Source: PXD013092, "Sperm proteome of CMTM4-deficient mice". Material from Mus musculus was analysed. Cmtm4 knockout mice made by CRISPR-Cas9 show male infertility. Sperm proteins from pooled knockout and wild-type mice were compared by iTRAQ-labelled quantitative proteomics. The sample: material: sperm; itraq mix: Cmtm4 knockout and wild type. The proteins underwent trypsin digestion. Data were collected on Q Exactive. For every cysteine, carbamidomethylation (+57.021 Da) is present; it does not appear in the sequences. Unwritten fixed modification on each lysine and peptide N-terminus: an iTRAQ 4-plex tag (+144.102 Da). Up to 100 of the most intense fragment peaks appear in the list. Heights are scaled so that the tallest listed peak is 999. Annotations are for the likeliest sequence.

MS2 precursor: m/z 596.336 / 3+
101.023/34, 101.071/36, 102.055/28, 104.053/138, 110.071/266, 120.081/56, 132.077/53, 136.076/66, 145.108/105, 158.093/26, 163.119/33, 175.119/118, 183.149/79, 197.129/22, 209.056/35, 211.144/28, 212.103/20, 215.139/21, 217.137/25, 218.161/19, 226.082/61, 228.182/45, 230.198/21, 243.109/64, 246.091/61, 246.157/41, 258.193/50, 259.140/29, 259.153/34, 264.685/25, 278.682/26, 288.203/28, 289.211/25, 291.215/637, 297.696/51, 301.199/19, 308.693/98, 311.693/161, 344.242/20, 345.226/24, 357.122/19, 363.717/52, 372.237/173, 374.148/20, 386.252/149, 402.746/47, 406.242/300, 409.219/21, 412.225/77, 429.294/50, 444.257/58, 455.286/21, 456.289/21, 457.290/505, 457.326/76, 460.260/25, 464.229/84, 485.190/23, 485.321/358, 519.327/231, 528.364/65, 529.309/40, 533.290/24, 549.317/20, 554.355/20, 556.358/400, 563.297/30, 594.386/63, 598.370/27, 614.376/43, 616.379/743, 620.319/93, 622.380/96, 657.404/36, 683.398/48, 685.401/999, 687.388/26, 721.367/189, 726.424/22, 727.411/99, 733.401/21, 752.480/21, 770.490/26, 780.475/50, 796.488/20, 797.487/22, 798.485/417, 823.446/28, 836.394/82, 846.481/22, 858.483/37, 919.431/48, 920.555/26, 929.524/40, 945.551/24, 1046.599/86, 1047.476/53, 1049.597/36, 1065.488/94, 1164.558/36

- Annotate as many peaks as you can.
  y1 +K 291.215, y2 +D 406.242, y3 +L 519.327, y4 +P 616.379, y4^2+ 308.693, y6 +NQ 858.483, b1 +L 258.193, b2 +Q 386.252, b3 +A 457.290, b4 +V 556.358, b5 +E 685.401, b6 +L 798.485, b7 +M 929.524, y4-H2O 598.370, y5-H2O 726.424, y5-NH3 727.411, y5-H2O^2+ 363.717, b6-H2O 780.475, a1 230.198, a3 429.294, a4 528.364, a5 657.404, a6 770.490, PL-CO internal 183.149, PL internal 211.144, NQ internal 243.109, MN internal 246.091, MNQ internal 374.148, imm. Q 101.071, imm. E 102.055, imm. M 104.053, tag ion 145.108

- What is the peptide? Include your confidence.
  LQAVELMNQPLDK [confident, 99%]

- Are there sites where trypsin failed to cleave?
  No, none.